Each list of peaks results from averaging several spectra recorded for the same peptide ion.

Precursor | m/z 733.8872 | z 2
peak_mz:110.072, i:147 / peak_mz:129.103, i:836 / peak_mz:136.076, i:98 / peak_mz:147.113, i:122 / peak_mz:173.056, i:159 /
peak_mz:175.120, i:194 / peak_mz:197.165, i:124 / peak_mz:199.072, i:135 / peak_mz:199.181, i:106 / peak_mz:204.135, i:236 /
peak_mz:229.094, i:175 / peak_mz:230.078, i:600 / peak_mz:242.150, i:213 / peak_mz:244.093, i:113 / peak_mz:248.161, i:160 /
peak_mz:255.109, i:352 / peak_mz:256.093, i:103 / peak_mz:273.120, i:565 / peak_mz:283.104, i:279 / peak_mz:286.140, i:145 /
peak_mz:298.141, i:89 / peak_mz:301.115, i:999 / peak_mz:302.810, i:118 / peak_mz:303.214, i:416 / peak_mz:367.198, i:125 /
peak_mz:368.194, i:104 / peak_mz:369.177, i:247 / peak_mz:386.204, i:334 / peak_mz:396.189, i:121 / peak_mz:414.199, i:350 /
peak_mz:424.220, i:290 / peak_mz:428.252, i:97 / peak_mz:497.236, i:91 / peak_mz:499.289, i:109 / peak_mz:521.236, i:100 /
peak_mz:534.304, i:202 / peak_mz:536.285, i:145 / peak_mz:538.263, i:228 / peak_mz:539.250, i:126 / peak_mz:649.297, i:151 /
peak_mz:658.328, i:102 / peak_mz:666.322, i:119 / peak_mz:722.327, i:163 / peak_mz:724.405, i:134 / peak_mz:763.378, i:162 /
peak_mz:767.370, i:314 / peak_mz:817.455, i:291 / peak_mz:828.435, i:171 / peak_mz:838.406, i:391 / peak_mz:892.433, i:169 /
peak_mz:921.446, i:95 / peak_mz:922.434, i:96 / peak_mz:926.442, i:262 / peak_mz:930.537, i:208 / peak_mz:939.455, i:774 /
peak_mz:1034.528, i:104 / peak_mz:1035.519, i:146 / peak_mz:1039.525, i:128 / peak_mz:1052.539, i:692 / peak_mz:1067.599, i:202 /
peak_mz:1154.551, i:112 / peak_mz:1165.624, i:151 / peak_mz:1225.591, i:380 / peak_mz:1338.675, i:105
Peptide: KIADIYANC(cam)GITK, 90%
Mods: carbamidomethylation on C9
Formula: C64H107N17O20S
Calculated monoisotopic mass: 1465.7599 Da
Matched intensity: 17%
Backbone bonds with an ion: 8 of 12
Source protein: Phosphopentomutase (deoB, P0A6K6)
Organism: Escherichia coli
Residues whose order the peaks leave open: A7-I11
Ion assignments:
147.113  y1
248.161  y2
763.378  y7
926.442  y8
1039.525  y9
1154.551  y10
1225.591  y11
1338.675  y12
428.252  b4
129.103  y1-H2O
136.076  Imm-Y

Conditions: Organism: Escherichia coli. Frag. method: HCD.